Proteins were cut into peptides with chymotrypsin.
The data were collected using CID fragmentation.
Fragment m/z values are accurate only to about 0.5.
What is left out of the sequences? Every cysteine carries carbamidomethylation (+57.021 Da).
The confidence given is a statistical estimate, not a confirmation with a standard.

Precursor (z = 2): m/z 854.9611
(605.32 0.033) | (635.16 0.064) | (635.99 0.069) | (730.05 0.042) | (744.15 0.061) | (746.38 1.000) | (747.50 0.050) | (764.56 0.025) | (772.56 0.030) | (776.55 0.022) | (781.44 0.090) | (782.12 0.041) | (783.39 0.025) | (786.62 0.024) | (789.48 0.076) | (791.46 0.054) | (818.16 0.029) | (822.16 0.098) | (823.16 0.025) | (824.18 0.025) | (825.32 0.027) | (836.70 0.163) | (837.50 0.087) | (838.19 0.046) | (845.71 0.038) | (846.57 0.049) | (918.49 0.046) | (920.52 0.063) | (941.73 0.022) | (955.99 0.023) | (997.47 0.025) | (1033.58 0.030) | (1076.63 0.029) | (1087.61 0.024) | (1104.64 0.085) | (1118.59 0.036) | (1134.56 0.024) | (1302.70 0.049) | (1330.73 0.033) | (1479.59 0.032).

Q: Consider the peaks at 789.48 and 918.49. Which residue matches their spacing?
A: The two peaks differ by 129.01; this matches glutamate (E), residue mass 129.04.

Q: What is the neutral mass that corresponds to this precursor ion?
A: 1707.908 Da, where the mass equals 2 times (m/z − 1.00728).

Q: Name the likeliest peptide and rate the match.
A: {"HIRAIAEELAPERGF": "99%"}

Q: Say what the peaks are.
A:
605.32	y5
730.05	y13(2+)
786.62	y14(2+)
789.48	y7
791.46	b7
918.49	y8
920.52	b8
1033.58	b9
1076.63	a10
1087.61	b10-NH3
1104.64	b10
1118.59	y10
1330.73	b12

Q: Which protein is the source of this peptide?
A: Betaine--homocysteine S-methyltransferase 1 (BHMT, Q93088), residues 306 to 320 (shared; other genes: 1).

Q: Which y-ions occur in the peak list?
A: y5, y7, y8, y10, y13 and y14.

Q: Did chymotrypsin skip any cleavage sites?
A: The number of missed sites is 1: after L9.

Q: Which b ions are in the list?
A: b7, b8, b9, b10 and b12.